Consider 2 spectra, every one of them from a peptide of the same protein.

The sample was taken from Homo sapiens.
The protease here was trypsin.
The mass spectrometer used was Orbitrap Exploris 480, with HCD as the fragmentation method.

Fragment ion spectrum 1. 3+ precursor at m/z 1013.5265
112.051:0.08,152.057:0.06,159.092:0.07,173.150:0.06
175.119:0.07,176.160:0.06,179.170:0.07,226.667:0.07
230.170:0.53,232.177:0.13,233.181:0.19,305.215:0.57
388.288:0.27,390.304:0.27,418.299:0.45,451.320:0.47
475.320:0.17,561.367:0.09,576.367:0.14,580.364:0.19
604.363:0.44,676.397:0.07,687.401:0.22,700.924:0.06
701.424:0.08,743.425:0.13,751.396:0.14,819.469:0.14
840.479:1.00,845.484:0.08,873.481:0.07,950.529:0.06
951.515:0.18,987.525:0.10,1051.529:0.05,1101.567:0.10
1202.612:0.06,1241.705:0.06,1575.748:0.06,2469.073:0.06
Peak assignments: y1 +K(tmtpro) at 451.320, y2 +E at 580.364, y3 +Y at 743.425, y4 +P at 840.479, y6(2+) +K(tmtpro)Q at 700.924, b1 +(tmtpro)-L at 418.299, b2 +G at 475.320, b3 +E at 604.363, b4 +M(ox) at 751.396, b6 +WN at 1051.529, y5-H2O at 950.529, y5-NH3 at 951.515, b4-CH4SO at 687.401, b5-CH4SO at 873.481, b6-CH4SO at 987.525, b7-CH4SO at 1101.567, b8-CH4SO at 1202.612, a1 at 390.304, a3 at 576.367, int K(tmtpro)Q at 561.367, int DK(tmtpro)Q at 676.397, imm(W) at 159.092, cleaved tag at 305.215, y6(2+) isotope at 701.424
Proposed peptide: (tmtpro)-LGEM(ox)WNNTAADDK(tmtpro)QPYEK(tmtpro)
Confidence: 99%
Alternative assignments: -

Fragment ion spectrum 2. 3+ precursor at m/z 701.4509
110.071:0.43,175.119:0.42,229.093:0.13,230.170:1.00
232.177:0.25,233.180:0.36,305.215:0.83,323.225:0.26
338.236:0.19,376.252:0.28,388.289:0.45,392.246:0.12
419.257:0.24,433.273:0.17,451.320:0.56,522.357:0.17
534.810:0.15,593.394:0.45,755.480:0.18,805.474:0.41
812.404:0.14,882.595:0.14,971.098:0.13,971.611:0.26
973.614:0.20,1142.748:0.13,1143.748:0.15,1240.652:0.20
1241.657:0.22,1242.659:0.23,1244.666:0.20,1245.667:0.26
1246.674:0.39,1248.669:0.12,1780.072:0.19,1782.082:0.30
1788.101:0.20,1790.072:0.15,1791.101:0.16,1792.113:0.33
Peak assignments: y1 +K(tmtpro) at 451.320, y2 +A at 522.357, y3 +A at 593.394, y5 +PD at 805.474, b1 +(tmtpro)-A at 376.252, b6(2+) at 755.480, cleaved tag at 305.215
Proposed peptide: (tmtpro)-AK(tmtpro)GK(tmtpro)PDAAK(tmtpro)
Confidence: 99%
Alternative assignments: -

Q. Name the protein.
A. High mobility group protein B1 (HMGB1, P09429).

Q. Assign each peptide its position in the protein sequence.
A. LGEMWNNTAADDKQPYEK (129-146), AKGKPDAAK (164-172).

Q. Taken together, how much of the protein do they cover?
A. Covered residues: 27/215 (13%).